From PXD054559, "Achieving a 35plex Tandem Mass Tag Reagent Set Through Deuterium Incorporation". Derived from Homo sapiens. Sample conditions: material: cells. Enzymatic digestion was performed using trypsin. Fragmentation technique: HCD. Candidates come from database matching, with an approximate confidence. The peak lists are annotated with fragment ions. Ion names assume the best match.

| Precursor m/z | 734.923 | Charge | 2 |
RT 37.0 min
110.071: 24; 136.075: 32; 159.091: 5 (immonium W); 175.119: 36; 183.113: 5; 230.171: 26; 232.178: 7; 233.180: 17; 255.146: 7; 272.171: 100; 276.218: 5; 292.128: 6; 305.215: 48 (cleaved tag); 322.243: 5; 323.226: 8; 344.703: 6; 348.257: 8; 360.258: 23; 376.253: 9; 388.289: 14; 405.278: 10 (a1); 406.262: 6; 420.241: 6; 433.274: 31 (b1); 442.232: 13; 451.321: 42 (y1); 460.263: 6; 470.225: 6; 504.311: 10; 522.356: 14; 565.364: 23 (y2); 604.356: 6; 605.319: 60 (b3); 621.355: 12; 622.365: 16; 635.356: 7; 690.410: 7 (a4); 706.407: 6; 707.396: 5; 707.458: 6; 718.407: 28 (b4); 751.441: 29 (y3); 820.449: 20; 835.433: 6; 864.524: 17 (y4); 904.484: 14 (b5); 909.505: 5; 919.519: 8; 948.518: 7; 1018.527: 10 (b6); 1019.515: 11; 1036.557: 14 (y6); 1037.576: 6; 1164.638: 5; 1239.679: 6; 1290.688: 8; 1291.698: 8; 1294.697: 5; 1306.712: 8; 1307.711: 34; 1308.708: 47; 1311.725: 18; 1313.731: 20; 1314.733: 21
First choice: [TMTpro]-QGDIWNK[TMTpro] (98%)
Modifications: a TMTpro tag on the N-terminus and a TMTpro tag on K7 | Chemical formula: C54[13C]14H107N13[15N]4O18 | Matched intensity: 32% | Bonds covered: 5 of 6 | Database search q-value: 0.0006 | Protein: Stalled ribosome sensor GCN1 (GCN1, Q92616) | Protein's organism: Homo sapiens | Neutral mass: 1467.831 Da | Residues whose order the peaks leave open: G2-D3